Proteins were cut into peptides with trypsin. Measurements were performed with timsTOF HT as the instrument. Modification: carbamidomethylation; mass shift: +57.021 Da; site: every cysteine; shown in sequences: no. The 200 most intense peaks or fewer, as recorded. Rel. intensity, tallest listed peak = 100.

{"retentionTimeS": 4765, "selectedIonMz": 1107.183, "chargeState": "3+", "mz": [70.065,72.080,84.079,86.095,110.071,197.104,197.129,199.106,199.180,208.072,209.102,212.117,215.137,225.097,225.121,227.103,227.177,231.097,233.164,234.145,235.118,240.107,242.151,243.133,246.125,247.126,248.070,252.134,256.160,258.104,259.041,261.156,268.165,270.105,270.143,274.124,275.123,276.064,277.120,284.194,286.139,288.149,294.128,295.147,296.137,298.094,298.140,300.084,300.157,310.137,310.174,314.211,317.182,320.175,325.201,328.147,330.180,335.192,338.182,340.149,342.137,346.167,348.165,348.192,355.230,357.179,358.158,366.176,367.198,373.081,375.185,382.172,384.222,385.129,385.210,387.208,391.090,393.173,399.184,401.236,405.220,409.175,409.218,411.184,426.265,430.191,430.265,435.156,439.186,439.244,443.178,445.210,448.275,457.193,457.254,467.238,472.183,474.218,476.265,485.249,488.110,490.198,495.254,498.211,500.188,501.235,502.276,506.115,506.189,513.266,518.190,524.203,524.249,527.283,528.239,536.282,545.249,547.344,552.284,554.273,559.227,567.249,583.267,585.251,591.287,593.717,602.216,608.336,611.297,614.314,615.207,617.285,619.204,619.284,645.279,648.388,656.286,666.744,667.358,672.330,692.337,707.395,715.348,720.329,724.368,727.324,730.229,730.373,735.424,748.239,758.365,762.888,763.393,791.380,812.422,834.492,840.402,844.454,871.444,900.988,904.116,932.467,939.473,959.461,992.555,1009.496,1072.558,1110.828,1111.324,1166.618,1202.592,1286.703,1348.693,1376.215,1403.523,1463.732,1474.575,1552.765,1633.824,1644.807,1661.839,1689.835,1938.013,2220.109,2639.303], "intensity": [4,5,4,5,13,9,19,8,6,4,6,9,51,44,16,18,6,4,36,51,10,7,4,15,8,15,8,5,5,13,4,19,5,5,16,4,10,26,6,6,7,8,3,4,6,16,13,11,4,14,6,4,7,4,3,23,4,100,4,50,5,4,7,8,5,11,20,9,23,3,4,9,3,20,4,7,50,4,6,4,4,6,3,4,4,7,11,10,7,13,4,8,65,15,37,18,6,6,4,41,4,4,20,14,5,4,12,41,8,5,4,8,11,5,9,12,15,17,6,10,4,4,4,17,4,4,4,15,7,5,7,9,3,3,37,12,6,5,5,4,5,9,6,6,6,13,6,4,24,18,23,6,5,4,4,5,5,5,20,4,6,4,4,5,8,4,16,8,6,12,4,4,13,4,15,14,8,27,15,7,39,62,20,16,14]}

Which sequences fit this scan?
- ELDCDDPETEQAALVAVDYINNHVLQGYK, probability 0.99

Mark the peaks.
70.065 (Imm-P); 72.080 (Imm-V); 86.095 (Imm-L/I); 110.071 (Imm-H); 215.137 (a2); 225.121 (b2-H2O); 243.133 (b2); 310.174 (y2); 340.149 (b3-H2O); 358.158 (b3); 367.198 (y3); 495.254 (y4); 518.190 (b4); 608.336 (y5); 615.207 (b5-H2O); 707.395 (y6); 730.229 (b6-H2O); 748.239 (b6); 844.454 (y7); 1072.558 (y9); 1348.693 (y11); 1403.523 (b12); 1463.732 (y12); 1474.575 (b13); 1633.824 (y14)

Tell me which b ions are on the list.
b2, b3, b4, b6, b12 and b13.

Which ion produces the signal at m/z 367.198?
At m/z 367.198 the ion is y3, which denotes the last 3 residues (GYK), charge 1+.

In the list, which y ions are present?
y2, y3, y4, y5, y6, y7, y9, y11, y12 and y14.

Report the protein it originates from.
Alpha-2-HS-glycoprotein (AHSG, A0ABI7YYG7, Felis catus), residues 29 to 57.